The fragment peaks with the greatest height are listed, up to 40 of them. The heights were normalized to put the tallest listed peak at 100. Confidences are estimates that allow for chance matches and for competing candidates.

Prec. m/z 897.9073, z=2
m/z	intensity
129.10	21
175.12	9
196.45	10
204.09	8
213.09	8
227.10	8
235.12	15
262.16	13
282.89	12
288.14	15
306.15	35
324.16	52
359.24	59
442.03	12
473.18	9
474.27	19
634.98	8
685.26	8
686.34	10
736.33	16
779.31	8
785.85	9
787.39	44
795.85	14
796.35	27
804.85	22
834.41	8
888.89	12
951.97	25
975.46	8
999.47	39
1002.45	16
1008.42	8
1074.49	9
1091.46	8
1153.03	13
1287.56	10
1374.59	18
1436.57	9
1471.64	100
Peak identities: 359.24 y3+ | 474.27 y4+ | 686.34 y6+ | 787.39 y7+ | 999.47 y9+ | 1287.56 y11+ | 1374.59 y12+ | 1471.64 y13+ | 736.33 y13++ | 804.85 y14++ | 324.16 b3+ | 1008.42 b9+ | 1436.57 b13+ | 795.85 y14-H2O++ | 306.15 b3-H2O+ | 779.31 b7-NH3+ | 1091.46 b10-H2O+ | 888.89 precursor-H2O++ | 213.09 internal PD | 235.12 internal HP | 473.18 internal PSC[+57.0215]Q | 685.26 internal PSC[+57.0215]QPD | 796.35 y14-H2O++ M+1
Peptide call: VSHPSC[+57.0215]QPDTPDDLRA
How sure: 0.99
Mods: carbamidomethylation on C6
Formula: C73H115N23O28S
Calculated mass: 1793.8003 Da
Precursor mass error: -0.1 ppm
Matched intensity: 73%
Bonds covered: 9 of 15
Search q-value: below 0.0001
From protein: Maleylacetoacetate isomerase (GSTZ1, A0A671U9Y0)
Protein's organism: Sparus aurata
Order not fixed by the main ion series: V1-S2, C6-Q7, P8-D9, P11-D12, L14-A16

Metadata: Source species: Sparus aurata. Sample details: material: skin mucus; treatment: hypoxia. Digest: trypsin. Instrument = Q Exactive.